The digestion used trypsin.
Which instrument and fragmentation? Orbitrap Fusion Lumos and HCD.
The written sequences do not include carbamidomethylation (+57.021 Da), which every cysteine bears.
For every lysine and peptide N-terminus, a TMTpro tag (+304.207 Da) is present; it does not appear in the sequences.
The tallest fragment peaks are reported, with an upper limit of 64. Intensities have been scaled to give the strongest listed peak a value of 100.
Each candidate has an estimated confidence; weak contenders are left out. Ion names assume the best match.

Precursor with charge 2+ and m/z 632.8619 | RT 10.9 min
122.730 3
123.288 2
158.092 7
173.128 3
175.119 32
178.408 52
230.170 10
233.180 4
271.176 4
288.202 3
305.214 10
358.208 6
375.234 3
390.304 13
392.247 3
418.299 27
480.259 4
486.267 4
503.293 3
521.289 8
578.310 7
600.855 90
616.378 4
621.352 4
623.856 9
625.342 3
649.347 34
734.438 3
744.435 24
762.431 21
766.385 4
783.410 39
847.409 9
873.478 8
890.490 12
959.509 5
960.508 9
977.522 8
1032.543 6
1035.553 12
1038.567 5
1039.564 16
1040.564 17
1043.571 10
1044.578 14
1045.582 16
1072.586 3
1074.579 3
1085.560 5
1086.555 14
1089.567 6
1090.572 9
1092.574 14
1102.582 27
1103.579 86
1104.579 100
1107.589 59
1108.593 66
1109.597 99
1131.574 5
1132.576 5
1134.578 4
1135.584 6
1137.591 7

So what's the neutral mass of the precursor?
1263.709 Da, where the mass equals 2 times (m/z − 1.00728).

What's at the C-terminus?
Arginine, written R.

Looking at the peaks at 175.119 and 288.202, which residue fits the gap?
The distance between the peaks is 113.083, which fits the residue mass of leucine or isoleucine (L/I), 113.084.

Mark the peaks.
y1-NH3: 158.09
y1: 175.12
y2-NH3: 271.18
y2: 288.20
tag ion: 305.21
y3-NH3: 358.21
y3: 375.23
b1: 392.25
y4-NH3: 486.27
y4: 503.29
b2: 521.29
b3: 578.31
y5: 616.38
a4: 621.35
p-H2O 2+: 623.86
b4: 649.35
a5: 734.44
y7: 744.44
b5: 762.43
y8: 873.48
b6: 890.49
b7-H2O: 959.51
b7: 977.52
b8-H2O: 1072.59

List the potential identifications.
1) SEGAIQSLR | confident

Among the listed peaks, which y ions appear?
y1, y2, y3, y4, y5, y7 and y8.

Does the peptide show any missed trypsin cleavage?
No missed cleavages.

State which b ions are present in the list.
b1, b2, b3, b4, b5, b6 and b7.

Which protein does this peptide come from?
Unhealthy ribosome biogenesis protein 2 homolog (URB2, Q14146), residues 693 to 701.